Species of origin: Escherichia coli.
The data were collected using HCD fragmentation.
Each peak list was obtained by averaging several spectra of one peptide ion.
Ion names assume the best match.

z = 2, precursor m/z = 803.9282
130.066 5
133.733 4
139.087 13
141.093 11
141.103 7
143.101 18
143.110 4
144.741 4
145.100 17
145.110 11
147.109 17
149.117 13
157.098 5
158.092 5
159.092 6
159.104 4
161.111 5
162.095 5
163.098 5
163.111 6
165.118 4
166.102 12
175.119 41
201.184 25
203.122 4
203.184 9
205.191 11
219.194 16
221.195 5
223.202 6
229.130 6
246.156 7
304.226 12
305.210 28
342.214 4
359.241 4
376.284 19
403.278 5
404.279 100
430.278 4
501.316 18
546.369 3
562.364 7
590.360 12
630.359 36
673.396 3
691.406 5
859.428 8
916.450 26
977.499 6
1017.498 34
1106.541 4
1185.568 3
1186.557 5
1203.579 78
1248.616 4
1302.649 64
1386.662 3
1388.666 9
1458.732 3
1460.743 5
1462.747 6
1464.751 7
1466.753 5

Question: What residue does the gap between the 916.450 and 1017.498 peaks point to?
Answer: A gap of 101.048 fits threonine (T), residue mass 101.048.

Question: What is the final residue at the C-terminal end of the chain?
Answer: Arginine [R].

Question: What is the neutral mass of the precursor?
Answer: Evaluating 2 × (m/z − 1.00728) gives 1605.842 Da.

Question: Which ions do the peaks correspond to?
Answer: 175.119 y1 +R; 246.156 y2 +A; 359.241 y3 +L; 430.278 y4 +A; 501.316 y5 +A; 630.359 y6 +E; 859.428 y9 +GGD; 916.450 y10 +G; 1017.498 y11 +T; 1203.579 y12 +W; 404.279 b1 +[+304.2054]-V; 590.360 b2 +W; 691.406 b3 +T; 977.499 b7; 1106.541 b8 +E; 1248.616 b10 +AA; 158.092 y1-NH3; 229.130 y2-NH3; 342.214 y3-NH3; 1185.568 y12-H2O; 1186.557 y12-NH3; 673.396 b3-H2O; 376.284 a1; 562.364 a2; 159.092 imm. W; 305.210 intact tag

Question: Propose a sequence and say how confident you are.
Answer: [+304.2054]-VWTGGGDEAALAR
Confidence in the match: very high, 99%
Also possible: -